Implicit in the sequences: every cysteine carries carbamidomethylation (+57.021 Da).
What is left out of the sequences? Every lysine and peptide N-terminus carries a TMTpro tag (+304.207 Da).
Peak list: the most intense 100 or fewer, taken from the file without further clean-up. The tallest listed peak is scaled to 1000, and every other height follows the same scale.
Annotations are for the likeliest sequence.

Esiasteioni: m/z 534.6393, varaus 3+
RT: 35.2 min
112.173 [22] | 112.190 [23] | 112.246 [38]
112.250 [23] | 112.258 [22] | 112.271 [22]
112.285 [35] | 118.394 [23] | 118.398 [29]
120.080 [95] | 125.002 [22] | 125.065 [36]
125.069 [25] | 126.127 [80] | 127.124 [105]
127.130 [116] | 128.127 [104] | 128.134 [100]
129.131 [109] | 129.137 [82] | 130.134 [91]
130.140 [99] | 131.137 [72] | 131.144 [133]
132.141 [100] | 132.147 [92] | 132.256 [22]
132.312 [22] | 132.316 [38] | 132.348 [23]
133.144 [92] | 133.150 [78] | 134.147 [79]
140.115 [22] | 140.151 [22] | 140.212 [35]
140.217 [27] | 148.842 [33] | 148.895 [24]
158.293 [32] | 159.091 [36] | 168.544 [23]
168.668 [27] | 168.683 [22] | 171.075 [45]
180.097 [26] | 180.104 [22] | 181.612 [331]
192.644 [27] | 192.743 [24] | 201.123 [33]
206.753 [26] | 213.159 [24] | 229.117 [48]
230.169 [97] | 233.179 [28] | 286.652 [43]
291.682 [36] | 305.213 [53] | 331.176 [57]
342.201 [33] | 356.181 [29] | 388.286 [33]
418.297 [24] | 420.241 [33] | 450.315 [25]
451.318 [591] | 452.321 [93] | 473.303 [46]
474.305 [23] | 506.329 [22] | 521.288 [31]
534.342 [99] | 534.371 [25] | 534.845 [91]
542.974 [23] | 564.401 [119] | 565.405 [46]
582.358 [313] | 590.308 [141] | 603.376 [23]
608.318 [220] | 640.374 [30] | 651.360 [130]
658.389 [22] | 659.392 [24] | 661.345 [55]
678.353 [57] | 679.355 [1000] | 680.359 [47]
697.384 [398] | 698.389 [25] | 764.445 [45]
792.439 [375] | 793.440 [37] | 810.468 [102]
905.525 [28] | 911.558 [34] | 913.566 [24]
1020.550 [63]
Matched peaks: 451.318 -> y1 +K, 582.358 -> y2 +M, 291.682 -> y2^2+, 697.384 -> y3 +D, 810.468 -> y4 +L, 420.241 -> b1 +D, 521.288 -> b2 +T, 608.318 -> b3 +S, 679.355 -> b4 +A, 792.439 -> b5 +I, 905.525 -> b6 +L, 1020.550 -> b7 +D, 590.308 -> b3-H2O, 661.345 -> b4-H2O, 651.360 -> a4, 764.445 -> a5, 201.123 -> LD-CO internal, 229.117 -> LD internal, 342.201 -> ILD internal, 305.213 -> intact tag, 126.127 -> reporter, 127.124 -> reporter, 127.130 -> reporter, 128.127 -> reporter, 128.134 -> reporter, 129.131 -> reporter, 129.137 -> reporter, 130.134 -> reporter, 130.140 -> reporter, 131.137 -> reporter, 131.144 -> reporter, 132.141 -> reporter, 132.147 -> reporter, 133.144 -> reporter, 133.150 -> reporter, 134.147 -> reporter, 452.321 -> y1 iso1, 680.359 -> b4 iso1, 698.389 -> y3 iso1, 793.440 -> b5 iso1
Best hit: DTSAILDMK (99%)
Mods: only the fixed ones
Error: -1.9 ppm
Cleavages seen: 8 of 8
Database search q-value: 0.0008
Source protein: Diphthine methyltransferase (DPH7, Q9BTV6)
Residues: 87-95

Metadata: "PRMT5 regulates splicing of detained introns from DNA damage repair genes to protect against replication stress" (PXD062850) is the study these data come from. In terms of species, the sample is from Homo sapiens. Experimental condition: material: Merkel cell carcinoma cells. The proteins underwent trypsin digestion. Which instrument and fragmentation? Orbitrap Eclipse and HCD.